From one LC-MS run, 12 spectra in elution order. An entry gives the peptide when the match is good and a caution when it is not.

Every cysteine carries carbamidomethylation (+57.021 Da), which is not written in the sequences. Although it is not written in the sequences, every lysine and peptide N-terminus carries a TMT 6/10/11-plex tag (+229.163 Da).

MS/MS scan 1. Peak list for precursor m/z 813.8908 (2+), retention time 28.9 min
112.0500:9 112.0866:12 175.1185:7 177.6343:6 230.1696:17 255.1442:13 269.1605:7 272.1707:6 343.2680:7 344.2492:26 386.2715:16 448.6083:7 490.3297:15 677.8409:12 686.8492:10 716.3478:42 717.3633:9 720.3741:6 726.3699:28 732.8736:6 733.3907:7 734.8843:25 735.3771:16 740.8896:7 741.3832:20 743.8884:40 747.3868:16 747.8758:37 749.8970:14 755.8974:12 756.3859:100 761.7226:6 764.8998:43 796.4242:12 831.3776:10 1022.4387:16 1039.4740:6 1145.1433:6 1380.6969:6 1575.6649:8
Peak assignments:
- 175.1185: y1 +R
- 272.1707: y2 +P
- 716.3478: y8
- 831.3776: y9 +D
- 386.2715: b1 +R
- 255.1442: y2-NH3
- 677.8409: b12-H3PO4++
- 764.8998: precursor-H3PO4++
- 112.0866: Imm-R-NH3
- 230.1696: whole tag
Candidate sequences:
1) RSS(+79.97)RDMAGGAGPR | possible
2) RS(+79.97)SRDMAGGAGPR | possible
The peaks do not settle the modification site.

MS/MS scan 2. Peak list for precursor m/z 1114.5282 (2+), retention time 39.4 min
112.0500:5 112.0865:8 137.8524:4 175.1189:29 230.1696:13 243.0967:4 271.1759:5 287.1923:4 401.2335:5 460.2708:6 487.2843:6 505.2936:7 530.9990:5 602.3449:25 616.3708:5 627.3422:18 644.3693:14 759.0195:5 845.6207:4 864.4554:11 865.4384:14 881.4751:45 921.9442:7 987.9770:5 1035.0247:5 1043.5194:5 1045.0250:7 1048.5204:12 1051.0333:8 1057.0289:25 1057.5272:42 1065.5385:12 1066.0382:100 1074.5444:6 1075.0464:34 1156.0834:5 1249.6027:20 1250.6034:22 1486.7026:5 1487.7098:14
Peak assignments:
- 175.1189: y1 +R
- 865.4384: y9
- 1249.6027: y13
- 287.1923: b1 +G
- 401.2335: b2 +N
- 644.3693: b4 +SR
- 271.1759: y2-NH3
- 1486.7026: y16-H3PO4
- 627.3422: b4-NH3
- 881.4751: b7-H3PO4
- 921.9442: b18-H3PO4++
- 460.2708: a3
- 616.3708: a4
- 1065.5385: precursor-H3PO4++
- 112.0865: Imm-R-NH3
- 230.1696: whole tag
- 1250.6034: y13 iso1
Candidate sequences:
1) GNSRPGT(+79.97)PSAEGGSTSSTLR | probable

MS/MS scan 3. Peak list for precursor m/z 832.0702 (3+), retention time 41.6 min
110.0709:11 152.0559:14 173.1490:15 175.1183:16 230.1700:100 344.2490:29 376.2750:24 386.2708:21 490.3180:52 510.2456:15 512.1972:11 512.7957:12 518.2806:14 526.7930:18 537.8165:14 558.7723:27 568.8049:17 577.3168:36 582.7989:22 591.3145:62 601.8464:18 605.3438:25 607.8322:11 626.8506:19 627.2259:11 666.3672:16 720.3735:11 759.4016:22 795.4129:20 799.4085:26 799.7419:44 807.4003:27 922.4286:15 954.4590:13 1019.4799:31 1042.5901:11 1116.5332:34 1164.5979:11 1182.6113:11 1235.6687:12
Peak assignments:
- 376.2750: y1 +K
- 490.3180: y2 +N
- 605.3438: y3 +D
- 720.3735: y4 +D
- 807.4003: y5 +S
- 922.4286: y6 +D
- 1019.4799: y7 +P
- 510.2456: y7++
- 1116.5332: y8 +P
- 558.7723: y8++
- 386.2708: b1 +R
- 526.7930: b7-H3PO4++
- 591.3145: b8-H3PO4++
- 795.4129: b12-H3PO4++
- 799.4085: precursor-H3PO4+++
- 512.1972: internal-PPDSD
- 627.2259: internal-PPDSDD
- 230.1700: whole tag
- 799.7419: precursor-H3PO4+++ iso1
Candidate sequences:
1) RPSRS(+79.97)QEEVPPDSDDNK | possible
2) RPS(+79.97)RSQEEVPPDSDDNK | possible
The peaks do not settle the modification site.

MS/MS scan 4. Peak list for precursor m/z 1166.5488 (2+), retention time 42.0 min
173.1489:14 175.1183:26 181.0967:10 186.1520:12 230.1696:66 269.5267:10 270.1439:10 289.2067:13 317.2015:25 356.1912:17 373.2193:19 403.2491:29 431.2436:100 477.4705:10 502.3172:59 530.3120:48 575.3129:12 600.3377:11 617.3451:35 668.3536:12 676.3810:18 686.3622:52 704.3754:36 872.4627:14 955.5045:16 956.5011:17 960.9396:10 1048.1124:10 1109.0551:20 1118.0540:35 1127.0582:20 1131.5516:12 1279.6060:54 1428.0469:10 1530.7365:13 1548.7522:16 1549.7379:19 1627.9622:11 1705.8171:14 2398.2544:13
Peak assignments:
- 175.1183: y1 +R
- 373.2193: y3 +PT
- 575.3129: y5 +TT
- 1279.6060: y13
- 317.2015: b1 +S
- 431.2436: b2 +N
- 530.3120: b3 +V
- 617.3451: b4 +S
- 704.3754: b5 +S
- 872.4627: b7 +PA
- 356.1912: y3-NH3
- 1530.7365: y16-H3PO4
- 686.3622: b5-H2O
- 955.5045: b8-H3PO4
- 289.2067: a1
- 403.2491: a2
- 502.3172: a3
- 676.3810: a5
- 270.1439: internal-PTA
- 230.1696: whole tag
- 956.5011: b8-H3PO4 iso1
Candidate sequences:
1) SNVSSPAT(+79.97)PTASSSSSTTPTR | confident

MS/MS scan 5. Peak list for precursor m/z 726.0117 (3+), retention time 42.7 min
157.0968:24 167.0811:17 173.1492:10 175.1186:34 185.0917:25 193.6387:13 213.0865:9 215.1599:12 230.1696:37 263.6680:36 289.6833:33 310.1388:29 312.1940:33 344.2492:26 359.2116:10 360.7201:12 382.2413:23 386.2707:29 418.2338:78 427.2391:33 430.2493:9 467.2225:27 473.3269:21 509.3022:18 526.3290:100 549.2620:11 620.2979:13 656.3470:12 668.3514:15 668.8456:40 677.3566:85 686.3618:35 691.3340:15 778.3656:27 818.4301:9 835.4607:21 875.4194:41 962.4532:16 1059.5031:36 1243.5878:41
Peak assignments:
- 175.1186: y1 +R
- 549.2620: y5
- 620.2979: y6 +A
- 691.3340: y7 +A
- 778.3656: y8 +S
- 875.4194: y9 +P
- 962.4532: y10 +S
- 1059.5031: y11 +P
- 1243.5878: y13 +PS
- 386.2707: b1 +R
- 193.6387: b1++
- 467.2225: b6++
- 526.3290: b3-H3PO4
- 263.6680: b3-H3PO4++
- 312.1940: b4-H3PO4++
- 360.7201: b5-H3PO4++
- 835.4607: b6-H3PO4
- 418.2338: b6-H3PO4++
- 157.0968: internal-PS-CO
- 167.0811: internal-PS-H2O
- 185.0917: internal-PS
- 213.0865: internal-PD
- 310.1388: internal-PPD
- 230.1696: whole tag
Candidate sequences:
1) RAS(+79.97)PPDPSPSPSAASASER | confident

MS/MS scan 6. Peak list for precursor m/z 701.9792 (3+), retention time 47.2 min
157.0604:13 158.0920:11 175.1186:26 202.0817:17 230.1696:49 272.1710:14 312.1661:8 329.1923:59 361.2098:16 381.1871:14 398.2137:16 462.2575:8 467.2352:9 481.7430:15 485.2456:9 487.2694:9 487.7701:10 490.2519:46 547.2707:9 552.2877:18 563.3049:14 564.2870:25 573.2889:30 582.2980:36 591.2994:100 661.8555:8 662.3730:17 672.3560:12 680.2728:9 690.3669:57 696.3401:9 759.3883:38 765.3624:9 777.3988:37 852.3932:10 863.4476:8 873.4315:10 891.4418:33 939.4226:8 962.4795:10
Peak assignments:
- 175.1186: y1 +R
- 329.1923: y3 +PG
- 680.2728: y6 +PSS(+79.97)
- 361.2098: b1 +M
- 490.2519: b2 +E
- 591.2994: b3 +T
- 690.3669: b4 +V
- 777.3988: b5 +S
- 891.4418: b6 +N
- 962.4795: b7 +A
- 158.0920: y1-NH3
- 312.1661: y3-NH3
- 398.2137: y4-H3PO4
- 485.2456: y5-H3PO4
- 582.2980: y6-H3PO4
- 696.3401: y7-H3PO4
- 573.2889: b3-H2O
- 672.3560: b4-H2O
- 759.3883: b5-H2O
- 873.4315: b6-H2O
- 462.2575: a2
- 563.3049: a3
- 662.3730: a4
- 863.4476: a6
- 202.0817: internal-SN
- 230.1696: whole tag
Candidate sequences:
1) METVSNASSSSNPSS(+79.97)PGR | probable

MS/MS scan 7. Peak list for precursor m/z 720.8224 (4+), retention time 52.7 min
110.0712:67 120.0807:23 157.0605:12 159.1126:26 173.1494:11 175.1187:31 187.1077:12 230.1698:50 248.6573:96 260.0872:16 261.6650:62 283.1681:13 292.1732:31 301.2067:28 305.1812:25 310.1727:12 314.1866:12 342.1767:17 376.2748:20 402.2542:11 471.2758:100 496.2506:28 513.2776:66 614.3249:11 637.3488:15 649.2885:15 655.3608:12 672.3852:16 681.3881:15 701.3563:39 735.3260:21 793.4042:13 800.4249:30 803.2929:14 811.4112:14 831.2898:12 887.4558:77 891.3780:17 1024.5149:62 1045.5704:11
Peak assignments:
- 175.1187: y1 +R
- 513.2776: y5
- 614.3249: y6 +T
- 701.3563: y7 +S
- 800.4249: y8 +V
- 887.4558: y9 +S
- 1024.5149: y10 +H
- 342.1767: y10+++
- 301.2067: b1 +A
- 402.2542: b2 +T
- 496.2506: y5-NH3
- 471.2758: b3-H3PO4
- 655.3608: b5-H3PO4
- 735.3260: b5-H2O
- 159.1126: internal-SV-CO
- 187.1077: internal-SV
- 260.0872: internal-SGD
- 110.0712: Imm-H
- 120.0807: Imm-F
- 230.1698: whole tag
Candidate sequences:
1) ATS(+79.97)PSSSVSGDFDDGHHSVSTPGPSR | probable

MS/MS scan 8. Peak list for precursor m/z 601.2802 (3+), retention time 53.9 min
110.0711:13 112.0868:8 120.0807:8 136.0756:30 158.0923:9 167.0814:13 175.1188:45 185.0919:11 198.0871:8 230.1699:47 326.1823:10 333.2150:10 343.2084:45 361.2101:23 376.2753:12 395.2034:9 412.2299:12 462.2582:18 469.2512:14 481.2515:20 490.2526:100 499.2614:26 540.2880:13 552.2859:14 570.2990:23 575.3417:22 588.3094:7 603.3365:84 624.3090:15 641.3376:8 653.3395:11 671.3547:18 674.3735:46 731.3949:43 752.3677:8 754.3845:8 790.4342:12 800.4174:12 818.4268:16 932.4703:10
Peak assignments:
- 175.1188: y1 +R
- 343.2084: y3 +PA
- 361.2101: b1 +M
- 490.2526: b2 +E
- 603.3365: b3 +L
- 674.3735: b4 +A
- 731.3949: b5 +G
- 818.4268: b6 +S
- 932.4703: b7 +N
- 158.0923: y1-NH3
- 326.1823: y3-NH3
- 412.2299: y4-H3PO4
- 499.2614: y5-H3PO4
- 570.2990: y6-H3PO4
- 800.4174: b6-H2O
- 333.2150: a1
- 462.2582: a2
- 575.3417: a3
- 790.4342: a6
- 112.0868: Imm-R-NH3
- 230.1699: whole tag
Candidate sequences:
1) MELAGSNTTASS(+79.97)PAR | probable

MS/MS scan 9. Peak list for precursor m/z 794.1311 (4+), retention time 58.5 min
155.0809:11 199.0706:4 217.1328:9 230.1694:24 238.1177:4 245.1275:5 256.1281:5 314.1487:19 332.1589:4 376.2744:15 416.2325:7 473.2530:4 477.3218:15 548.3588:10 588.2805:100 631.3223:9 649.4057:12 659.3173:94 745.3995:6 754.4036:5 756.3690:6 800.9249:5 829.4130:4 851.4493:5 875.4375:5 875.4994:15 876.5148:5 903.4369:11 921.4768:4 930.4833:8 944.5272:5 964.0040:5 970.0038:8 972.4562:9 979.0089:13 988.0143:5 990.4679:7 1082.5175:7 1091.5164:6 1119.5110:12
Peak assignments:
- 376.2744: y1 +K
- 477.3218: y2 +T
- 548.3588: y3 +A
- 649.4057: y4 +T
- 875.4994: y6 +PE
- 416.2325: b2 +GE
- 473.2530: b3 +G
- 588.2805: b4 +D
- 659.3173: b5 +A
- 756.3690: b6 +P
- 903.4369: b7 +F
- 990.4679: b8 +S
- 1119.5110: b9 +E
- 944.5272: y7-H3PO4
- 800.9249: y13-H3PO4++
- 851.4493: y14-H3PO4++
- 930.4833: y16-H3PO4++
- 979.0089: y17-H3PO4++
- 972.4562: b8-H2O
- 631.3223: a5
- 875.4375: a7
- 1091.5164: a9
- 155.0809: internal-PG
- 217.1328: internal-PF-CO
- 238.1177: internal-PGT-H2O
- 245.1275: internal-PF
- 256.1281: internal-PGT
- 314.1487: internal-PFS-H2O
- 332.1589: internal-PFS
- 230.1694: whole tag
Candidate sequences:
1) GEGDAPFSEPGTTSTQRPSS(+79.97)PETATK | likely
2) GEGDAPFSEPGTTSTQRPS(+79.97)SPETATK | unlikely
3) GEGDAPFSEPGTTS(+79.97)TQRPSSPETATK | unlikely
The peaks do not settle the modification site.

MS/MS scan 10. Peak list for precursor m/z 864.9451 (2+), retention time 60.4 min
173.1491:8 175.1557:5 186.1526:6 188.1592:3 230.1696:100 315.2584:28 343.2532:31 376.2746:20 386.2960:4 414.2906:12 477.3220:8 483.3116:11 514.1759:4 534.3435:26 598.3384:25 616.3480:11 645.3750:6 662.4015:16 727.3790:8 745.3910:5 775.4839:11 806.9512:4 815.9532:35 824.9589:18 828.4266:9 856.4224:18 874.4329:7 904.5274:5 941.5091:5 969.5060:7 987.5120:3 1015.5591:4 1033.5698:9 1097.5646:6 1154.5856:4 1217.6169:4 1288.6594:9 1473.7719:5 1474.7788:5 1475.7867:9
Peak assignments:
- 376.2746: y1 +K
- 477.3220: y2 +T
- 534.3435: y3 +G
- 662.4015: y4 +Q
- 775.4839: y5 +I
- 904.5274: y6 +E
- 1033.5698: y7 +E
- 343.2532: b1 +I
- 414.2906: b2 +A
- 645.3750: y4-NH3
- 1015.5591: y7-H2O
- 1217.6169: y9-H3PO4
- 1288.6594: y10-H3PO4
- 483.3116: b3-H3PO4
- 598.3384: b4-H3PO4
- 727.3790: b5-H3PO4
- 969.5060: b7-H3PO4
- 1097.5646: b8-H3PO4
- 1154.5856: b9-H3PO4
- 315.2584: a1
- 386.2960: a2
- 815.9532: precursor-H3PO4++
- 856.4224: precursor-NH3++
- 230.1696: whole tag
Candidate sequences:
1) IAS(+79.97)DEEIQGTK | confident

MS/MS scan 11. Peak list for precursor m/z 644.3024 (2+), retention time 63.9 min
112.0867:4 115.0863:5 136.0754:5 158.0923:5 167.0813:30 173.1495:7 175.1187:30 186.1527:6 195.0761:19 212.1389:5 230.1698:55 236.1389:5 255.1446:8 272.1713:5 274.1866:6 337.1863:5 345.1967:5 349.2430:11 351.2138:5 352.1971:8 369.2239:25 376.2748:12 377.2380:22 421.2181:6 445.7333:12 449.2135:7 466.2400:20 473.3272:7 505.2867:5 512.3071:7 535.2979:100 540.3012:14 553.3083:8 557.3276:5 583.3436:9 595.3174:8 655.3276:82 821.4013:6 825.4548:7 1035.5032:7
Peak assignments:
- 175.1187: y1 +R
- 272.1713: y2 +P
- 369.2239: y3 +P
- 377.2380: b1 +F
- 540.3012: b2 +Y
- 655.3276: b3 +D
- 158.0923: y1-NH3
- 255.1446: y2-NH3
- 351.2138: y3-H2O
- 352.1971: y3-NH3
- 535.2979: y5-H3PO4
- 821.4013: b5-H3PO4
- 349.2430: a1
- 512.3071: a2
- 595.3174: precursor-H3PO4++
- 112.0867: Imm-R-NH3
- 136.0754: Imm-Y
- 230.1698: whole tag
Candidate sequences:
1) FYDPS(+79.97)PPR | confident

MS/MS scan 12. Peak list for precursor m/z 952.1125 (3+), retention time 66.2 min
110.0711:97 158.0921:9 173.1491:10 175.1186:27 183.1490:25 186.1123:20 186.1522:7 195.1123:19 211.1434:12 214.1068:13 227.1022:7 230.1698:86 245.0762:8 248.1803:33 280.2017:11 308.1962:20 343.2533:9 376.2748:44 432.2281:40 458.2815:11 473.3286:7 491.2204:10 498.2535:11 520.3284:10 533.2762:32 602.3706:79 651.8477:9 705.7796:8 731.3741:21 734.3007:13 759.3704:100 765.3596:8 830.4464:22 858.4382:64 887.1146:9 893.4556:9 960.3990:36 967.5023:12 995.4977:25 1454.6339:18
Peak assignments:
- 175.1186: y1 +R
- 491.2204: y4 +SND
- 734.3007: y6 +NE
- 960.3990: y8 +PE
- 432.2281: b2 +SD
- 533.2762: b3 +T
- 759.3704: b5 +PE
- 858.4382: b6 +V
- 995.4977: b7 +H
- 498.2535: b7++
- 651.8477: b10++ +PPL
- 158.0921: y1-NH3
- 731.3741: a5
- 830.4464: a6
- 967.5023: a7
- 183.1490: internal-PL-CO
- 195.1123: internal-PP
- 211.1434: internal-PL
- 227.1022: internal-PE
- 308.1962: internal-PPL
- 110.0711: Imm-H
- 230.1698: whole tag
Candidate sequences:
1) SDTPEVHPPLPISQS(+79.97)PENESNDR | likely
2) SDTPEVHPPLPIS(+79.97)QSPENESNDR | unlikely
The peaks do not settle the modification site.

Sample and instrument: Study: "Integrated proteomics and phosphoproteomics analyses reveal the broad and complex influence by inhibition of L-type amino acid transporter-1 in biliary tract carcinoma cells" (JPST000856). organism=Homo sapiens. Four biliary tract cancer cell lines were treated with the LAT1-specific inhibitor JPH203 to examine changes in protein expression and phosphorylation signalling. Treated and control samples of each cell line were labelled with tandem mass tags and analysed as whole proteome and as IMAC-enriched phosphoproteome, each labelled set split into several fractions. Recorded for this sample: strain: HuCCT1; material: biliary tract cancer cells; extract: IMAC phosphopeptide enrichment. Digest: trypsin. Measurements were performed with Q Exactive as the instrument.